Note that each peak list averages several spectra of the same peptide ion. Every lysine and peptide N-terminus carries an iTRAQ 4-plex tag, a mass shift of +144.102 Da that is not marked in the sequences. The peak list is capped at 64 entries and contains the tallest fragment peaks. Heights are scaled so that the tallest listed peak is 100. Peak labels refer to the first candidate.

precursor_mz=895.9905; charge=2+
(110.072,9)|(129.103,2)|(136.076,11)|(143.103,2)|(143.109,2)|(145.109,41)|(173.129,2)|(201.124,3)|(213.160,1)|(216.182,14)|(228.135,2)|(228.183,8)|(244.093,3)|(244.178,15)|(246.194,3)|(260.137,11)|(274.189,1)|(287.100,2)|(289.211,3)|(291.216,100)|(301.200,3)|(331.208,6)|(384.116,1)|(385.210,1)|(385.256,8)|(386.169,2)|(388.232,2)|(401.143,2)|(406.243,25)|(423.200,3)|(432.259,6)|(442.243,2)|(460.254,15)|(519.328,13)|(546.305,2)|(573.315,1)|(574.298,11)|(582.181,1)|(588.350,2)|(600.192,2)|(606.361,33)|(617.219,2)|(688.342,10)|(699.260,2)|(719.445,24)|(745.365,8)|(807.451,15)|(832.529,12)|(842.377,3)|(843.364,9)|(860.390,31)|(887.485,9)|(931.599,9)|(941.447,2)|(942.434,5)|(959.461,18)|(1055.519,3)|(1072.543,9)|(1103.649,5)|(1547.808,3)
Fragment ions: 291.22 is y1+ +K; 406.24 is y2+ +D; 519.33 is y3+ +I; 606.36 is y4+ +S; 719.45 is y5+ +L; 832.53 is y6+ +I; 931.60 is y7+ +V; 1103.65 is y9+ +GD; 1547.81 is y13+; 244.18 is b1+ +V; 331.21 is b2+ +S; 460.25 is b3+ +E; 574.30 is b4+ +N; 688.34 is b5+ +N; 745.37 is b6+ +G; 860.39 is b7+ +D; 959.46 is b8+ +V; 1072.54 is b9+ +I; 274.19 is y1-NH3+; 388.23 is y2-H2O+; 588.35 is y4-H2O+; 442.24 is b3-H2O+; 842.38 is b7-H2O+; 843.36 is b7-NH3+; 941.45 is b8-H2O+; 942.43 is b8-NH3+; 1055.52 is b9-NH3+; 216.18 is a1+; 432.26 is a3+; 546.31 is a4+; 887.49 is parent-NH3++; 173.13 is internal LS-CO; 201.12 is internal LS; 213.16 is internal VI; 244.09 is internal EN; 287.10 is internal NGD; 385.21 is internal GDVI; 386.17 is internal NGDV; 401.14 is internal NNGD; 145.11 is tag ion
Match: VSENNGDVILSIDK, 99%
Modifications: only the fixed ones; Calculated mass: 1789.9665 Da; Matched intensity: 84%

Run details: The specimen is from Plasmodium falciparum. Note that fragmentation was by HCD.